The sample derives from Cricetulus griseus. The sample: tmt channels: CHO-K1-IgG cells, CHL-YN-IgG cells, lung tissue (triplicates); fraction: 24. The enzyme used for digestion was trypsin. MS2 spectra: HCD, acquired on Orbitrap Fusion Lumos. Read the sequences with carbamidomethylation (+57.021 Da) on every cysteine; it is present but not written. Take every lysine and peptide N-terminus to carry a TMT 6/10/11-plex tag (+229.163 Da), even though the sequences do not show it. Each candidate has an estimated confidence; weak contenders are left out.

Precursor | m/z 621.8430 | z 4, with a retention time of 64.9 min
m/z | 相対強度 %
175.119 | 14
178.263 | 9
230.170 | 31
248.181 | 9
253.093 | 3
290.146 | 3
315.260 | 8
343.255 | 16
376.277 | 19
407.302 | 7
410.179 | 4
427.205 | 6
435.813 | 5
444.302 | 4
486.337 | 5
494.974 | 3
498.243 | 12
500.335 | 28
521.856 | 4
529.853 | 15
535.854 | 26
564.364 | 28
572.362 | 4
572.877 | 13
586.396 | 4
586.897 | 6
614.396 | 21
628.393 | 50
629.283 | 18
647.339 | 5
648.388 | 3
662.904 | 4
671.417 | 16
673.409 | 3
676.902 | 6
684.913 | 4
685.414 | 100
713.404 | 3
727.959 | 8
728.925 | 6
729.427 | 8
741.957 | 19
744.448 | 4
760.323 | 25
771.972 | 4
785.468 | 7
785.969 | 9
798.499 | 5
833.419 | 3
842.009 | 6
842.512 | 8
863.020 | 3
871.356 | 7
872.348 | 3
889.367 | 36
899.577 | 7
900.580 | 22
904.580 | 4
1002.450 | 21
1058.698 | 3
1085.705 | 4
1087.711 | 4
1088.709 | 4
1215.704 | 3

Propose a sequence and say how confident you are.
LIKGEAGQNLLEMMAHDR (confidence 0.99)

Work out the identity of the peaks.
175.12 -> y1; 230.17 -> whole tag; 253.09 -> internal HD; 290.15 -> y2; 315.26 -> a1; 343.26 -> b1; 407.30 -> b3++; 410.18 -> y3-NH3; 427.21 -> y3; 435.81 -> b4++; 498.24 -> y4; 500.34 -> b5++; 535.85 -> b6++; 564.36 -> b7++; 628.39 -> b8++; 629.28 -> y5; 676.90 -> b9-NH3++; 685.41 -> b9++; 741.96 -> b10++; 760.32 -> y6; 798.50 -> b11++; 863.02 -> b12++; 871.36 -> y7-H2O; 872.35 -> y7-NH3; 889.37 -> y7; 1002.45 -> y8

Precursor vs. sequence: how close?
A theoretical m/z of 621.8421 puts the error at +1.4 ppm.